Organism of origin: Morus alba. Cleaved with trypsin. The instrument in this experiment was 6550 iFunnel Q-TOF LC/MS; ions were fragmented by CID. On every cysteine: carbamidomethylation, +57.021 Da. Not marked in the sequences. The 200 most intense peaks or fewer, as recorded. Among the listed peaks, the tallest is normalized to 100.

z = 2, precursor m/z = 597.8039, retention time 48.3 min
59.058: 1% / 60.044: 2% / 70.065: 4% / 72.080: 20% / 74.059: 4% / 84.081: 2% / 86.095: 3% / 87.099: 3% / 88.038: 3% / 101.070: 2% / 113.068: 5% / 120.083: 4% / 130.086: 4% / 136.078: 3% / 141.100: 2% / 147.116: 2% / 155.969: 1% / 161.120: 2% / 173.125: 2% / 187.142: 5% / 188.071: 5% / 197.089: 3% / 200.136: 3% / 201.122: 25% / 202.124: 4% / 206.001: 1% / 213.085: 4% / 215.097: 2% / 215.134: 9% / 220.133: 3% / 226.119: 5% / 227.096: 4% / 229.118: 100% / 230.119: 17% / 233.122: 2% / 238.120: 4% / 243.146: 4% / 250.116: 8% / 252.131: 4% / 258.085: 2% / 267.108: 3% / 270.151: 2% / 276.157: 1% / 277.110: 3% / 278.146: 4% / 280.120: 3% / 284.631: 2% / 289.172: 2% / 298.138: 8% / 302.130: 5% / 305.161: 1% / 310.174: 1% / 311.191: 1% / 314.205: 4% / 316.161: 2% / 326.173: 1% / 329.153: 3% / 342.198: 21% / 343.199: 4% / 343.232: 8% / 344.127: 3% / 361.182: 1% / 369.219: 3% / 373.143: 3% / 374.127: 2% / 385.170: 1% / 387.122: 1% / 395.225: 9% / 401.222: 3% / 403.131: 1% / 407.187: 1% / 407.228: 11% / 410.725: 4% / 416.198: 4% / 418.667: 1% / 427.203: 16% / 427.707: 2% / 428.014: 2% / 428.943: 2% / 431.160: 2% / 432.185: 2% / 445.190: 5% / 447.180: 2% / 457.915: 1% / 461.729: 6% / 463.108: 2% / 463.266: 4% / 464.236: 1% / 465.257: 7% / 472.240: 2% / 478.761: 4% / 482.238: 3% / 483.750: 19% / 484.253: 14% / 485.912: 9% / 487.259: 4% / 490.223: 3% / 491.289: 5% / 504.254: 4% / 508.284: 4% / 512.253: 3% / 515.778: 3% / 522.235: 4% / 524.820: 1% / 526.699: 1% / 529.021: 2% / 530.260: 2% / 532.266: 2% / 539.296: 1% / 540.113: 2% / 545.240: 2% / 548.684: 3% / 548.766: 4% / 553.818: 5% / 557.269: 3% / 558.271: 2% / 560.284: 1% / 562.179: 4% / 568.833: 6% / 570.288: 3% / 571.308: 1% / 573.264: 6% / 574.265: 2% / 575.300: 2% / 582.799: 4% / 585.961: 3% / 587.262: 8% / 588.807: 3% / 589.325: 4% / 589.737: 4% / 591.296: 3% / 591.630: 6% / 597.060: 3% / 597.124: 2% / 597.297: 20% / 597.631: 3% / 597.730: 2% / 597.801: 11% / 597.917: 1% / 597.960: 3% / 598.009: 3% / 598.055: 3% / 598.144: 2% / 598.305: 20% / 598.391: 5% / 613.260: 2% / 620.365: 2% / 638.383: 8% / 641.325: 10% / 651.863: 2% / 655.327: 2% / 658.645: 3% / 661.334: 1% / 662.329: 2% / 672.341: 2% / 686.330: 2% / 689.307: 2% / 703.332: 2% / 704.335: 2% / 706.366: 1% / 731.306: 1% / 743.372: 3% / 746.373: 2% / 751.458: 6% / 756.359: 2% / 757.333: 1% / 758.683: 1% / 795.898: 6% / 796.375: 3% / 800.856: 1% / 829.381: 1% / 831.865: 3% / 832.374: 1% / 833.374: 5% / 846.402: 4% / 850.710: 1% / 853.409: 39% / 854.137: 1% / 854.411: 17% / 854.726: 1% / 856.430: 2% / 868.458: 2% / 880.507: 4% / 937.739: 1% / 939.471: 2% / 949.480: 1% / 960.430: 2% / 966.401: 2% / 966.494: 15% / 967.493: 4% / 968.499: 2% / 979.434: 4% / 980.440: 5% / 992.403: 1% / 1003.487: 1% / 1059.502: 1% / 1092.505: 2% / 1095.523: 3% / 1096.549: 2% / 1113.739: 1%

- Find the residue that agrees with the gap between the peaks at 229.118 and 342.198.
  Observed 113.080, residue mass 113.084, matched to leucine or isoleucine (L/I).

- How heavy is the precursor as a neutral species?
  Applying (m/z − 1.00728) × 2 yields 1193.593 Da.

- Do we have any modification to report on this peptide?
  No.

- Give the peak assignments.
  310.17 (y2 +YK); 407.23 (y3 +P); 570.29 (y4 +Y); 641.33 (y5 +A); 756.36 (y6 +D); 853.41 (y7 +P); 427.20 (y7²⁺); 966.49 (y8 +L); 483.75 (y8²⁺); 1095.52 (y9 +E); 229.12 (b2 +VE); 342.20 (b3 +L); 130.09 (y1-NH3); 949.48 (y8-NH3); 201.12 (a2); 314.21 (a3); 588.81 (precursor-H2O²⁺); 597.80 (precursor²⁺); 213.09 (internal PD); 70.07 (P immonium); 72.08 (V immonium); 84.08 (K-NH3 immonium); 86.10 (L/I immonium); 88.04 (D immonium); 136.08 (Y immonium); 202.12 (a2 13C); 230.12 (b2 13C); 343.20 (b3 13C); 427.71 (y7²⁺ 13C); 484.25 (y8²⁺ 13C); 854.41 (y7 13C); 967.49 (y8 13C); 968.50 (y8 13C2)

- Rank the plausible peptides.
  - VELPDAYPYK [0.99]